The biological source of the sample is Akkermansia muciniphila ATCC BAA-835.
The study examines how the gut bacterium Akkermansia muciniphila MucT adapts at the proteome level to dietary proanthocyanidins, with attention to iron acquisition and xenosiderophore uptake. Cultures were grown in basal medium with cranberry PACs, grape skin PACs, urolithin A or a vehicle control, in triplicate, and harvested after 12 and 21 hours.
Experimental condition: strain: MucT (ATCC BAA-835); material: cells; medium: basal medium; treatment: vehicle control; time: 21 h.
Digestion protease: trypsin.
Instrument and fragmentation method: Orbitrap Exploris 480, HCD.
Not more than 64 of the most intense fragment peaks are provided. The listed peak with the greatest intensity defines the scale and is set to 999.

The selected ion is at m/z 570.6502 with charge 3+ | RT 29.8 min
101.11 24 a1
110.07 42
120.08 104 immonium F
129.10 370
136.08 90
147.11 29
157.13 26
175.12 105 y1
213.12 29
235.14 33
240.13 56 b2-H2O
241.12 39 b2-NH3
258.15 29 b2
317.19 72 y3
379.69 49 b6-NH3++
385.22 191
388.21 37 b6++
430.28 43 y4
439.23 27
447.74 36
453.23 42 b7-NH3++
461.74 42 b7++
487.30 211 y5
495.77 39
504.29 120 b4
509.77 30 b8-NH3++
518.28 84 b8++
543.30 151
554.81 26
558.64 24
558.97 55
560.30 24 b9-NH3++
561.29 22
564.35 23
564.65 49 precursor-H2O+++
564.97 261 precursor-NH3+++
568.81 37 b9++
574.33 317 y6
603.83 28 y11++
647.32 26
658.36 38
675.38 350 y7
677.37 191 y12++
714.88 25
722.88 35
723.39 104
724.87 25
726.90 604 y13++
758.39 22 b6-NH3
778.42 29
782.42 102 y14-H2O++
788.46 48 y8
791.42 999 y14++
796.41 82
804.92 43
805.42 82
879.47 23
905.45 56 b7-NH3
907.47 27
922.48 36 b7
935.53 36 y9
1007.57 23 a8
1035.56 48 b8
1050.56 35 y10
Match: KEVFRDFLTSGLAAR
Match confidence: firm, 99%
Precursor error: +1.6 ppm; Explained intensity: 71%; From protein: Glycosyl transferase family 2 (Amuc_2094, B2UPM5); Position in protein: 285-299; Protein's organism: Akkermansia muciniphila; Stretches of unproven order: none